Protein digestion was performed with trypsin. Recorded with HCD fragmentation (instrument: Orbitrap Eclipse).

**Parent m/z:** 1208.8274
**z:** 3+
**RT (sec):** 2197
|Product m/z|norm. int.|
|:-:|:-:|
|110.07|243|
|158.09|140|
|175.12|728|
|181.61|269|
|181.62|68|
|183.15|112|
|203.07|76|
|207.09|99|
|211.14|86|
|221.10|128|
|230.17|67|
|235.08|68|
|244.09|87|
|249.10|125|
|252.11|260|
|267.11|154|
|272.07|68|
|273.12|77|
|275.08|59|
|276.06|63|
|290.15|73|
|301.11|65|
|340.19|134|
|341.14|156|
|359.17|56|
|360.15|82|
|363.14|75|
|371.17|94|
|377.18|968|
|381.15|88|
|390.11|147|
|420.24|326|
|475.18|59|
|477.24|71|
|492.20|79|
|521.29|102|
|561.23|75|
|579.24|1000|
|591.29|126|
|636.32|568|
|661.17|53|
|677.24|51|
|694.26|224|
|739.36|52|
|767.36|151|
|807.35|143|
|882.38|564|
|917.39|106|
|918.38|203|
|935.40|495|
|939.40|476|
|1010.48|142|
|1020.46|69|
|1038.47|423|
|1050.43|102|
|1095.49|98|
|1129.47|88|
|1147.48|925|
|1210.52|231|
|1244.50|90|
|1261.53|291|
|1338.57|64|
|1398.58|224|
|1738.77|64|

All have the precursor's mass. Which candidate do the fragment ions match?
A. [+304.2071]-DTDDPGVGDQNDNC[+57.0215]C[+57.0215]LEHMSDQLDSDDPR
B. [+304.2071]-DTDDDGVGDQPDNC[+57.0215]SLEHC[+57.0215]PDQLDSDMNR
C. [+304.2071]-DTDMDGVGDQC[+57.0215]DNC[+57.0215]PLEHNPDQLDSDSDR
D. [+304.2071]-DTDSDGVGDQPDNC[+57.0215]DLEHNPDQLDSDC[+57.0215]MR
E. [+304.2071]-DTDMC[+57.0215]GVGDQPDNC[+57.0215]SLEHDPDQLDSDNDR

Choice C ([+304.2071]-DTDMDGVGDQC[+57.0215]DNC[+57.0215]PLEHNPDQLDSDSDR). Count of matched b and y ions: 5 for A, 4 for B, 22 for C, 4 for D and 6 for E.

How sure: very strong
Peak assignments: 175.12 -> y1, 290.15 -> y2, 377.18 -> y3, 492.20 -> y4, 579.24 -> y5, 694.26 -> y6, 807.35 -> y7, 935.40 -> y8, 1050.43 -> y9, 1147.48 -> y10, 1261.53 -> y11, 1398.58 -> y12, 420.24 -> b1, 521.29 -> b2, 636.32 -> b3, 767.36 -> b4, 882.38 -> b5, 939.40 -> b6, 1038.47 -> b7, 1095.49 -> b8, 1210.52 -> b9, 1338.57 -> b10, 158.09 -> y1-NH3, 273.12 -> y2-NH3, 359.17 -> y3-H2O, 360.15 -> y3-NH3, 475.18 -> y4-NH3, 561.23 -> y5-H2O, 677.24 -> y6-NH3, 917.39 -> y8-H2O, 918.38 -> y8-NH3, 1129.47 -> y10-H2O, 1244.50 -> y11-NH3, 1020.46 -> b7-H2O, 739.36 -> a4, 1010.48 -> a7, 183.15 -> internal-PL-CO, 203.07 -> internal-DS, 211.14 -> internal-PL, 244.09 -> internal-DQ, 249.10 -> internal-EH-H2O, 252.11 -> internal-HN, 267.11 -> internal-EH, 275.08 -> internal-NC[+57.0215], 276.06 -> internal-C[+57.0215]D, 301.11 -> internal-GDQ, 340.19 -> internal-PLE, 341.14 -> internal-PDQ, 363.14 -> internal-EHN-H2O, 371.17 -> internal-C[+57.0215]PL, 381.15 -> internal-EHN, 390.11 -> internal-C[+57.0215]DN, 477.24 -> internal-PLEH, 591.29 -> internal-PLEHN, 110.07 -> immonium H